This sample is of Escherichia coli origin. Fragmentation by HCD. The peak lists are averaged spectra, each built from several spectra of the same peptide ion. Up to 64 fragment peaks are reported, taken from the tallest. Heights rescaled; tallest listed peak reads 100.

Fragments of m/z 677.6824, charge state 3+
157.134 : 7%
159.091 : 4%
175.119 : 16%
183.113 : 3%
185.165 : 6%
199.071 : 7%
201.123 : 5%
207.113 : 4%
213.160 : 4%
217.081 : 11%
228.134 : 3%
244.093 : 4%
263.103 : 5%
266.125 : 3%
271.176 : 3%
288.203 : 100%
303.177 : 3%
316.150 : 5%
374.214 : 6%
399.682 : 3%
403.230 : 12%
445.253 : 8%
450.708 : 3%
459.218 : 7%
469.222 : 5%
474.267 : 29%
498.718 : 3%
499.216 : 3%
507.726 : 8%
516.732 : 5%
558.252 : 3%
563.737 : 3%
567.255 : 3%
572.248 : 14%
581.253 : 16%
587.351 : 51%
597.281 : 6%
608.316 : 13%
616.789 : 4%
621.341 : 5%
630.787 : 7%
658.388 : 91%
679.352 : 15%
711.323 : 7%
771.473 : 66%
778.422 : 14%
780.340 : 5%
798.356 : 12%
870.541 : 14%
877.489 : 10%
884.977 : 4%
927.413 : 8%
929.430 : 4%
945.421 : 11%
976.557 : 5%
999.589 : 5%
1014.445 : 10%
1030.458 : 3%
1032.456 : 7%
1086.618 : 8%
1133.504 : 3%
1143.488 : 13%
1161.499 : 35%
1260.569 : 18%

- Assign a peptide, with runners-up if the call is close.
  1. MSLHQNSFSEVLALADIR (99%)

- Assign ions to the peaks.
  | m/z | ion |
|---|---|
| 175.12 | y1 |
| 288.20 | y2 |
| 403.23 | y3 |
| 474.27 | y4 |
| 587.35 | y5 |
| 658.39 | y6 |
| 771.47 | y7 |
| 870.54 | y8 |
| 999.59 | y9 |
| 1086.62 | y10 |
| 469.22 | b4 |
| 597.28 | b5 |
| 711.32 | b6 |
| 798.36 | b7 |
| 399.68 | b7++ |
| 945.42 | b8 |
| 1032.46 | b9 |
| 516.73 | b9++ |
| 1161.50 | b10 |
| 581.25 | b10++ |
| 1260.57 | b11 |
| 630.79 | b11++ |
| 271.18 | y2-NH3 |
| 780.34 | b7-H2O |
| 927.41 | b8-H2O |
| 1014.45 | b9-H2O |
| 507.73 | b9-H2O++ |
| 1143.49 | b10-H2O |
| 572.25 | b10-H2O++ |
| 1133.50 | a10 |
| 183.11 | SL-H2O internal |
| 185.17 | VL-CO internal |
| 199.07 | SE-H2O internal |
| 201.12 | SL internal |
| 213.16 | VL internal |
| 217.08 | SE internal |
| 266.13 | HQ internal |
| 316.15 | SEV internal |

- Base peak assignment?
  Peak at m/z 288.203, assigned y2: the last 2 residues (IR), charge 1+.

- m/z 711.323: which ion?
  The ion b6 accounts for m/z 711.323: the first 6 residues (MSLHQN), charge 1+.

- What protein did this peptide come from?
  Hydrogenase 1 maturation protease (hyaD, P19930), residues 93 to 110.